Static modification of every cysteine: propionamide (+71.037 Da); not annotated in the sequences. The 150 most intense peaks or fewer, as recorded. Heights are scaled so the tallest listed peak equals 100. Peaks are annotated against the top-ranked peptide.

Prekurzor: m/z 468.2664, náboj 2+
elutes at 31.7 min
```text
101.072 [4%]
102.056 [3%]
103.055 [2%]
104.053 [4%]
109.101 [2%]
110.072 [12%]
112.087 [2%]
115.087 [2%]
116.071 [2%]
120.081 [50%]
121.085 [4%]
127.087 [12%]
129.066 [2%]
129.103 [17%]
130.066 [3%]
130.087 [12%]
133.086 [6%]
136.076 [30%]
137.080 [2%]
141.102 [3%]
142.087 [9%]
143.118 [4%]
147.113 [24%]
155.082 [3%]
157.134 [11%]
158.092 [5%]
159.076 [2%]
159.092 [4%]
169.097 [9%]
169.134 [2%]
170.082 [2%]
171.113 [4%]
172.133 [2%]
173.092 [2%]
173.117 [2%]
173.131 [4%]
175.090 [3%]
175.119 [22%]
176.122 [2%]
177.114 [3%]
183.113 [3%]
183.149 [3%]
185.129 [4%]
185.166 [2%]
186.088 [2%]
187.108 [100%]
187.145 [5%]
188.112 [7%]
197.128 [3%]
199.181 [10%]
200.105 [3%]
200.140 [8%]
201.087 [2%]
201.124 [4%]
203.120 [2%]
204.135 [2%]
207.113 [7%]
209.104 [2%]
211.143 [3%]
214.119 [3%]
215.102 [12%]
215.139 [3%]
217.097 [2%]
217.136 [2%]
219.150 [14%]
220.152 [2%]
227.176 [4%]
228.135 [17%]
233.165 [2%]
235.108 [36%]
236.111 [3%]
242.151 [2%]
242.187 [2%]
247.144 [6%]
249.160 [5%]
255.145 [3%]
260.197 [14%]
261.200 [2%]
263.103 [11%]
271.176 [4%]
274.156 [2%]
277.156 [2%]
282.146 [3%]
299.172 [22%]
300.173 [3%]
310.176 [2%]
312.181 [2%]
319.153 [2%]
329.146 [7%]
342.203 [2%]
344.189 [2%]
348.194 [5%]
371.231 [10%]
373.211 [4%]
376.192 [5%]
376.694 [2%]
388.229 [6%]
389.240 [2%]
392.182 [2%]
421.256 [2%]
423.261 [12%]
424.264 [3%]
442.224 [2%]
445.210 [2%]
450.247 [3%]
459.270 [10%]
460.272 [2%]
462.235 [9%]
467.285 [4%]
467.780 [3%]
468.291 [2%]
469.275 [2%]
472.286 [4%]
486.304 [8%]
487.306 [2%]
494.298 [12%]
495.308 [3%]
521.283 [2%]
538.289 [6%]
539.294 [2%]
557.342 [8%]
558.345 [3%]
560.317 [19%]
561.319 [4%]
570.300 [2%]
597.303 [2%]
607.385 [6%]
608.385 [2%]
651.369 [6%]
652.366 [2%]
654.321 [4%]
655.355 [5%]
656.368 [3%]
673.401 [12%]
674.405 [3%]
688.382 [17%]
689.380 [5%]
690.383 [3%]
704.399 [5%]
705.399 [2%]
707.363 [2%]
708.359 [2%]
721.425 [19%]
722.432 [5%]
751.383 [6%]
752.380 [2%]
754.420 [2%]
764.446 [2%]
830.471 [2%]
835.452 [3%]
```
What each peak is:
mz,ion
147.113,y1
260.197,y2
423.261,y3
494.298,y4
607.385,y5
721.425,y6
215.102,b2
329.146,b3
129.103,y1-H2O
130.087,y1-NH3
242.187,y2-H2O
704.399,y6-NH3
187.108,a2
299.172,int NLA
348.194,int LAY
462.235,int NLAY
136.076,Imm-Y
137.080,Imm-Y+i
188.112,a2+i
261.200,y2+i
300.173,int NLA+i
424.264,y3+i
608.385,y5+i
705.399,y6-NH3+i
722.432,y6+i
Proposed peptide: DVNLAYIK - 0.99
Mods: none
Chemical formula: C43H70N10O13
Theoretical neutral mass: 934.5124 Da
Bonds covered: 6 of 7
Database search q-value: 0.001
Observed mass: 934.518 Da
Residues whose order the peaks leave open: D1-V2

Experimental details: Enzyme: trypsin. MS/MS acquired on Q Exactive.